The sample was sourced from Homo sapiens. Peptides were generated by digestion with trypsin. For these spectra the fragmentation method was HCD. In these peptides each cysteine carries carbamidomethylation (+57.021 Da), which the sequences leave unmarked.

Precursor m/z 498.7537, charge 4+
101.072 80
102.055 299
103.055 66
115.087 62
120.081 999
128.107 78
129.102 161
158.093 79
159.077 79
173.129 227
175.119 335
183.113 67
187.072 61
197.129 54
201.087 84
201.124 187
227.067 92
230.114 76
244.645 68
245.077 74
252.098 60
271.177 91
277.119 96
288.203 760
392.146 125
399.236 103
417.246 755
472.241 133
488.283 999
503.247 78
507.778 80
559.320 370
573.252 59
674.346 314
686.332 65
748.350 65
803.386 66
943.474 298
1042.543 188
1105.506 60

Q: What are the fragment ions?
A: 101.07 Imm-Q, 102.06 Imm-E, 120.08 Imm-F, 158.09 y1-NH3, 159.08 internal-DA-CO, 173.13 a2, 175.12 y1, 183.11 b2-H2O, 187.07 internal-DA, 201.09 internal-AE, 201.12 b2, 227.07 internal-DE-H2O, 230.11 internal-TQ, 244.65 y4²⁺, 245.08 internal-DE, 271.18 y2-NH3, 277.12 internal-FE, 288.20 y2, 392.15 internal-FED, 399.24 y3-H2O, 417.25 y3, 472.24 b8²⁺, 488.28 y4, 559.32 y5, 573.25 b5, 674.35 y6, 686.33 b6, 803.39 y7, 943.47 b8, 1042.54 b9

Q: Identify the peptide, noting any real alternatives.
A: VTQDELKEVFEDAAEIR
ID confidence: almost certain

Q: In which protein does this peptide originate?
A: Nucleolin (NCL, P19338), residues 404 to 420.